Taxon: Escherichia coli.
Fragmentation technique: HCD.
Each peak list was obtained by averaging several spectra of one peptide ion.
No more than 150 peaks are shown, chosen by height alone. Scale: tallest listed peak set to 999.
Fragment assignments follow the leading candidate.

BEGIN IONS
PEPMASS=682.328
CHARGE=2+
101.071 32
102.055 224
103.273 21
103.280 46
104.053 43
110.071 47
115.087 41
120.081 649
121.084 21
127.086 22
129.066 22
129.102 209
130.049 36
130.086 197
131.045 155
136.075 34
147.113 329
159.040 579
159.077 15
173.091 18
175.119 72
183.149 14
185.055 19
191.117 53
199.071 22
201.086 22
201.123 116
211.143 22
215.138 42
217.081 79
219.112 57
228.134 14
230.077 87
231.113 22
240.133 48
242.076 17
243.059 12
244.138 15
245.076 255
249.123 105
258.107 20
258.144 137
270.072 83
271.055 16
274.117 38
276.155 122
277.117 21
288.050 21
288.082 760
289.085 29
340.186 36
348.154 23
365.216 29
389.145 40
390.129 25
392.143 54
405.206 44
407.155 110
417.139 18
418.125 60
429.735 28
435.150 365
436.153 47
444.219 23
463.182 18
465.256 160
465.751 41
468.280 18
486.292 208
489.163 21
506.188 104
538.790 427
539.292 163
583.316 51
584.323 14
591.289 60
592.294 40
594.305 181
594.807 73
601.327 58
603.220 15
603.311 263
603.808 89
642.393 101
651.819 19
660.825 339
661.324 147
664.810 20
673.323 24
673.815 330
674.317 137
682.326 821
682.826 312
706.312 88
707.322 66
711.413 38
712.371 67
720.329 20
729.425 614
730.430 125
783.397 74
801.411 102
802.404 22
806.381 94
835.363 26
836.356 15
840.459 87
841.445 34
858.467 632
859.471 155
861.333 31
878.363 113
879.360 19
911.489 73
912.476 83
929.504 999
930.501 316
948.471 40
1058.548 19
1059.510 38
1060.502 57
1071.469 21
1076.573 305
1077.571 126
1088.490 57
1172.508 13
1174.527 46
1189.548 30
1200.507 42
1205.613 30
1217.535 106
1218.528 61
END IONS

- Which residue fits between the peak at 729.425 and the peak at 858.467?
  Measured gap 129.042 versus residue mass 129.043: a match to glutamate (E).

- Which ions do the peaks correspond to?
  147.113 -> y1 +K, 276.155 -> y2 +E, 486.292 -> y4 +PL, 642.393 -> y5 +R, 729.425 -> y6 +S, 365.216 -> y6++, 858.467 -> y7 +E, 429.735 -> y7++, 929.504 -> y8 +A, 465.256 -> y8++, 1076.573 -> y9 +F, 538.790 -> y9++, 1205.613 -> y10 +E, 603.311 -> y10++, 159.040 -> b1 +[Carbamyl]-D, 288.082 -> b2 +E, 435.150 -> b3 +F, 506.188 -> b4 +A, 878.363 -> b7 +ESR, 1088.490 -> b9 +PL, 1217.535 -> b10 +E, 129.102 -> y1-H2O, 130.086 -> y1-NH3, 258.144 -> y2-H2O, 468.280 -> y4-H2O, 711.413 -> y6-H2O, 840.459 -> y7-H2O, 841.445 -> y7-NH3, 911.489 -> y8-H2O, 912.476 -> y8-NH3, 594.305 -> y10-H2O++, 270.072 -> b2-H2O, 417.139 -> b3-H2O, 861.333 -> b7-NH3, 1071.469 -> b9-NH3, 1200.507 -> b10-NH3, 131.045 -> a1, 407.155 -> a3, 1060.502 -> a9, 1189.548 -> a10, 673.323 -> precursor-H2O++, 673.815 -> precursor-NH3++, 682.326 -> precursor++, 173.091 -> internal-AE-CO, 183.149 -> internal-PL-CO, 191.117 -> internal-FA-CO, 199.071 -> internal-ES-H2O, 201.086 -> internal-AE, 211.143 -> internal-PL, 217.081 -> internal-ES, 219.112 -> internal-FA, 244.138 -> internal-SR, 249.123 -> internal-EF-CO, 277.117 -> internal-EF, 340.186 -> internal-PLE, 348.154 -> internal-EFA, 444.219 -> internal-AESR, 102.055 -> imm E, 120.081 -> imm F, 121.084 -> imm F iso1, 289.085 -> b2 iso1, 436.153 -> b3 iso1, 465.751 -> y8++ iso1, 539.292 -> y9++ iso1, 594.807 -> y10-H2O++ iso1, 603.808 -> y10++ iso1, 674.317 -> precursor-NH3++ iso1, 682.826 -> precursor++ iso1, 730.430 -> y6 iso1, 859.471 -> y7 iso1, 879.360 -> b7 iso1, 930.501 -> y8 iso1, 1077.571 -> y9 iso1, 1218.528 -> b10 iso1

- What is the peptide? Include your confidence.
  {"[Carbamyl]-DEFAESRPLEK": 0.99}

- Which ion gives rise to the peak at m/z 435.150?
  The ion observed at m/z 435.150 is b3. It represents the first 3 residues (DEF), charge 1+.

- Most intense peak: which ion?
  The identity of the m/z 929.504 peak is y8: the last 8 residues (AESRPLEK), charge 1+.

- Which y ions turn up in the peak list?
  y1, y2, y4, y5, y6, y7, y8, y9 and y10.

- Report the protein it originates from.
  Probable acrylyl-CoA reductase AcuI (acuI, P26646), residues 199 to 209.